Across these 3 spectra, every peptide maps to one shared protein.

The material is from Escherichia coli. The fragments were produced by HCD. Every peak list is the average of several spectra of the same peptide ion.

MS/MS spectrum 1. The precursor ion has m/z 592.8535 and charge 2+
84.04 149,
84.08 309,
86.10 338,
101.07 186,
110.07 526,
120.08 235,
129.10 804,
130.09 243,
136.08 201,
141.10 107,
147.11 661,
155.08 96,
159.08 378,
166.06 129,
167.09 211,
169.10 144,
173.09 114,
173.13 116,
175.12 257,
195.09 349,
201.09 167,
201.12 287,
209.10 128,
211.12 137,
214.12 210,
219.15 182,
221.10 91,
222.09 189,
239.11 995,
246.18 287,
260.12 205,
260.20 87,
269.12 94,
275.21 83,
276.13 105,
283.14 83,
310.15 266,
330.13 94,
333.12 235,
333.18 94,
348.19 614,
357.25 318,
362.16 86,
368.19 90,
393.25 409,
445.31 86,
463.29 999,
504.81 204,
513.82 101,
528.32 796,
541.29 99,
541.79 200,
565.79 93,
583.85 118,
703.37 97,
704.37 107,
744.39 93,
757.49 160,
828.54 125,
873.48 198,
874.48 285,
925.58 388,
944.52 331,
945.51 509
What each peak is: y1 +K 147.11; y2 +K 275.21; y4 +GL 445.31; y7 +AQI 757.49; y8 +A 828.54; y9 +P 925.58; y9(2+) 463.29; y10(2+) +T 513.82; b2 +TG 159.08; b3 +T 260.12; y1-H2O 129.10; y1-NH3 130.09; y10-H2O(2+) 504.81; p-H2O(2+) 583.85; int PAAQ 368.19; imm(Q-NH3) 84.04; imm(K-NH3) 84.08; imm(L/I) 86.10; imm(Q) 101.07
Sequences that fit: {"TGTPAAQIGLKK": "99%"}

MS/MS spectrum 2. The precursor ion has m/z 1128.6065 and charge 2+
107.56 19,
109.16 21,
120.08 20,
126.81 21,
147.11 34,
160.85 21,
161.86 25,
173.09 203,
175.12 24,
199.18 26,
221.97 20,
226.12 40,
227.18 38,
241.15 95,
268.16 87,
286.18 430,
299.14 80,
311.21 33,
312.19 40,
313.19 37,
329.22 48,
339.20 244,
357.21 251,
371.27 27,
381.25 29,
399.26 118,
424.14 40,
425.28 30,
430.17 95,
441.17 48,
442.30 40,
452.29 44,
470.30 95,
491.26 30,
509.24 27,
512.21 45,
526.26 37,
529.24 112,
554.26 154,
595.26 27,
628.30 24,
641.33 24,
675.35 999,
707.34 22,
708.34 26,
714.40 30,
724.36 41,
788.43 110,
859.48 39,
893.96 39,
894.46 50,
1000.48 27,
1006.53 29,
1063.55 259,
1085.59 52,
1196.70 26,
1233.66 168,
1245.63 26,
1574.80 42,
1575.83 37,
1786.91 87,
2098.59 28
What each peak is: y1 +K 147.11; y4 +NMV 491.26; y6 +PS 675.35; y7 +I 788.43; y8 +A 859.48; y9 +F 1006.53; y10 +G 1063.55; y12 +GI 1233.66; y18 1786.91; y18(2+) 893.96; b2 +TA 173.09; b3 +I 286.18; b4 +L 399.26; b5 +A 470.30; b3-H2O 268.16; b4-H2O 381.25; b5-H2O 452.29; a4 371.27; a5 442.30; int IL-CO 199.18; int IL 227.18; int PSN 299.14; int PSNM 430.17; int PDGGN 441.17; int PSNMV 529.24; int PDGGNI 554.26; imm(F) 120.08; y18(2+) 13C 894.46
Sequences that fit: {"TAILAPDGGNIGIGFAIPSNMVK": "99%"}

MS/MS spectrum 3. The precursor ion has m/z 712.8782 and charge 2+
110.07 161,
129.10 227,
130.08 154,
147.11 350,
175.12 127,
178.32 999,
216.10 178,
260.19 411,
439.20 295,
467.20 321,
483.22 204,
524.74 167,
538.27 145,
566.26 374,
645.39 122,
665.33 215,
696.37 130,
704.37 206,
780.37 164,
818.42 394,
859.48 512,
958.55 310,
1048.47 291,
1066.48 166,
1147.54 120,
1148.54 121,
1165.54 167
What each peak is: y1 +K 147.11; y2 +I 260.19; y6 645.39; y8 +VD 859.48; y9 +V 958.55; b2 +TN 216.10; b4 +NH 467.20; b5 +V 566.26; b6 +V 665.33; b9(2+) +DNA 483.22; b10 +T 1066.48; b11 +V 1165.54; y1-H2O 129.10; y1-NH3 130.08; b10-H2O 1048.47; b10-H2O(2+) 524.74; b11-H2O 1147.54; a4 439.20; a5 538.27; p-NH3(2+) 704.37; imm(H) 110.07; b11-H2O 13C 1148.54
Sequences that fit: {"TNNHVVDNATVIK": "99%"}

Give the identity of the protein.
Periplasmic serine endoprotease DegP (degP, P0C0V0).

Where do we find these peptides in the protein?
TNNHVVDNATVIK (128-140), TAILAPDGGNIGIGFAIPSNMVK (252-274), TGTPAAQIGLKK (418-429).

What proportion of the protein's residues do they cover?
A total of 48 of 474 residues (10%).